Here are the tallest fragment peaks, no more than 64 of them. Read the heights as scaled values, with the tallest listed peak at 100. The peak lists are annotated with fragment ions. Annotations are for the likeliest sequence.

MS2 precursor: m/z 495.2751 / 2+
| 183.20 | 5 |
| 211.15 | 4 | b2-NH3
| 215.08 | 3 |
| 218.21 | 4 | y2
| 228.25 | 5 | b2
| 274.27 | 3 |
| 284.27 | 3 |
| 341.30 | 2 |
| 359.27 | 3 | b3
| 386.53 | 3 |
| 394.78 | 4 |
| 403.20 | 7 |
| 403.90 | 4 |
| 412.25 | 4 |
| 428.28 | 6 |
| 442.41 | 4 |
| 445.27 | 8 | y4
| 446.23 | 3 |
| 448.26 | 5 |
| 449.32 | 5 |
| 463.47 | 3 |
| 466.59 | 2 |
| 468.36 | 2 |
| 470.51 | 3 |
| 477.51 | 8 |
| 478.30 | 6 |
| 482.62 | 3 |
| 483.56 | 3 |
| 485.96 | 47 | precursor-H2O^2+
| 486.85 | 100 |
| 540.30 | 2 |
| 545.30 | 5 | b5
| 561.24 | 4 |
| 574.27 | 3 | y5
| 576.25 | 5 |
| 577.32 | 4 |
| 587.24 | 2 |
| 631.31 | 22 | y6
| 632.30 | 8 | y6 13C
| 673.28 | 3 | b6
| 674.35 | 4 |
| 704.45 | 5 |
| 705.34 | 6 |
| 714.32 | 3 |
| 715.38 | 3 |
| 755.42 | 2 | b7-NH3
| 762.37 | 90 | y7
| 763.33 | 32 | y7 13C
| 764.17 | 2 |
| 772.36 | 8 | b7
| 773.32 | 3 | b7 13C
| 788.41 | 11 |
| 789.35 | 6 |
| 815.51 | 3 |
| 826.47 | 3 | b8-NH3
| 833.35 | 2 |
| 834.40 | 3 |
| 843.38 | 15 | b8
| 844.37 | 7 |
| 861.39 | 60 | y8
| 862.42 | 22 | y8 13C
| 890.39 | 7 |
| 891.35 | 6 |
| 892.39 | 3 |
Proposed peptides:
- KVMGEQVAK (0.99)
Elemental formula: C42H76N12O13S
Calculated mass: 988.5376 Da
Mass error: -1.9 ppm
Bond coverage: 8 of 8
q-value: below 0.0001
Residues the ladder does not order: none

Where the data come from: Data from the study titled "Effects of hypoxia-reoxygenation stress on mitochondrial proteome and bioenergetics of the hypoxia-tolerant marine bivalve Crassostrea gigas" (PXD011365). The sample analysed here came from Magallana gigas. Sample details: material: gill mitochondria; extract: phosphoprotein-enriched mitochondrial proteins. Digestion was done with trypsin. Expect fragment mass errors of up to 0.5 m/z.